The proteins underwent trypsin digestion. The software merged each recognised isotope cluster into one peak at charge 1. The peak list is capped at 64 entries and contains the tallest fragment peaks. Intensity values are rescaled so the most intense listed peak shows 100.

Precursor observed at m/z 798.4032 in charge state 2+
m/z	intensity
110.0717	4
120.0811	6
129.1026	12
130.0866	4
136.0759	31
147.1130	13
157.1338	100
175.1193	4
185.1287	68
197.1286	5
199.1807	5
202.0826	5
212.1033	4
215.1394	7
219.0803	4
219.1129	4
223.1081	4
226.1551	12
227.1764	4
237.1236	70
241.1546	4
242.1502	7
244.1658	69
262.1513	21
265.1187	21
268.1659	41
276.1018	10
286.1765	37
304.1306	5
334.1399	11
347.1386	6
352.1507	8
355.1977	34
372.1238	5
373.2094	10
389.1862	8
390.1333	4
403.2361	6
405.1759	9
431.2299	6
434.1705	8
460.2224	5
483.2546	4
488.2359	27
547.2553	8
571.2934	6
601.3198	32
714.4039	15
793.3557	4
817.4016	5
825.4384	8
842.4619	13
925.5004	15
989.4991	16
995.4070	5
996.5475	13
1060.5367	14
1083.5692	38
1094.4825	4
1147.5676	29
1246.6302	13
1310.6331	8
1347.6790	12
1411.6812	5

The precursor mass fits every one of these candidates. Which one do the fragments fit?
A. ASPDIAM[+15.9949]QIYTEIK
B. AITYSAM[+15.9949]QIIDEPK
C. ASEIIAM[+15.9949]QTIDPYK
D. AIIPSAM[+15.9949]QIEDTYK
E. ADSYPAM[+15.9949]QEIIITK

Final answer: B, AITYSAM[+15.9949]QIIDEPK.

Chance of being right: 0.99
Peak identities:
m/z 129.1026: y1-H2O
m/z 130.0866: y1-NH3
m/z 136.0759: imm Y
m/z 147.1130: y1
m/z 157.1338: a2
m/z 185.1287: b2
m/z 197.1286: internal IT-H2O
m/z 199.1807: internal II-CO
m/z 215.1394: internal IT
m/z 219.0803: internal AM[+15.9949]
m/z 226.1551: y2-H2O
m/z 227.1764: internal II
m/z 237.1236: internal TY-CO
m/z 242.1502: internal QI
m/z 244.1658: y2
m/z 265.1187: internal TY
m/z 268.1659: b3-H2O
m/z 276.1018: internal M[+15.9949]Q
m/z 286.1765: b3
m/z 334.1399: internal TYS-H2O
m/z 347.1386: internal AM[+15.9949]Q
m/z 352.1507: internal TYS
m/z 355.1977: y3-H2O
m/z 373.2094: y3
m/z 389.1862: internal M[+15.9949]QI
m/z 431.2299: b4-H2O
m/z 434.1705: internal SAM[+15.9949]Q
m/z 460.2224: internal AM[+15.9949]QI
m/z 488.2359: y4
m/z 601.3198: y5
m/z 714.4039: y6
m/z 825.4384: y7-NH3
m/z 842.4619: y7
m/z 925.5004: y8-CH4SO
m/z 989.4991: y8
m/z 1060.5367: y9
m/z 1083.5692: y10-CH4SO
m/z 1147.5676: y10
m/z 1246.6302: y11-CH4SO
m/z 1310.6331: y11
m/z 1347.6790: y12-CH4SO
m/z 1411.6812: y12